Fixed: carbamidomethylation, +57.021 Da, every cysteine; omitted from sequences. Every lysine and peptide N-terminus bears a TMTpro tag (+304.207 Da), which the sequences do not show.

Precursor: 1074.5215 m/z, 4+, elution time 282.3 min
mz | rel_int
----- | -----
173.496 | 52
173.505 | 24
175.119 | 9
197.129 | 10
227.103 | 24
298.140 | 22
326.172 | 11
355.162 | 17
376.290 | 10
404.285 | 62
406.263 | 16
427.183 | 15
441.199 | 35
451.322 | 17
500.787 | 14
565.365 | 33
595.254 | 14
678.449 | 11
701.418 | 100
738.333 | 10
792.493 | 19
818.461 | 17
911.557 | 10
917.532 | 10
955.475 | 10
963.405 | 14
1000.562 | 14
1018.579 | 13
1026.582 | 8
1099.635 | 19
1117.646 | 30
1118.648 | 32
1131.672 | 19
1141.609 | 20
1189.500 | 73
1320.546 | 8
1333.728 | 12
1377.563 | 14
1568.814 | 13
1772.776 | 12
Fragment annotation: 175.119 y1 +R | 963.405 y8 | 1189.500 y10 +PE | 595.254 y10++ | 1320.546 y11 +M | 1377.563 y12 +G | 1772.776 y16 | 404.285 b1 +V | 701.418 b4 +PAE | 911.557 b6 +PL | 1026.582 b7 +D | 1141.609 b8 +D | 1568.814 b12 | 376.290 a1 | 197.129 internal VP | 227.103 internal EP | 298.140 internal PAE | 326.172 internal PLD | 355.162 internal QPE | 441.199 internal PLDD
Interpretation: VPAEPLDDLEGQPEQTGTLEVPVAQGMPEATEQDEDR
Probability correct: 0.90
PTMs: only the fixed ones | Precursor mass error: +4.0 ppm | Cleavages seen: 12 of 36 | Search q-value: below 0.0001 | Protein: Nestin (Nes, Q6P5H2) | Precursor neutral mass: 4294.057 Da

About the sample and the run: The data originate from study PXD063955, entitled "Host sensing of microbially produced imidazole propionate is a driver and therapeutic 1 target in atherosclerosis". Source species: Mus musculus. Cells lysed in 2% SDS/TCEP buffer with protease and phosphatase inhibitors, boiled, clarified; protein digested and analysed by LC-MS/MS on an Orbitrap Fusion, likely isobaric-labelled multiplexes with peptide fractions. Enzymatic digestion was performed using trypsin. The fragmentation method was HCD, and the measurements were made on Orbitrap Fusion.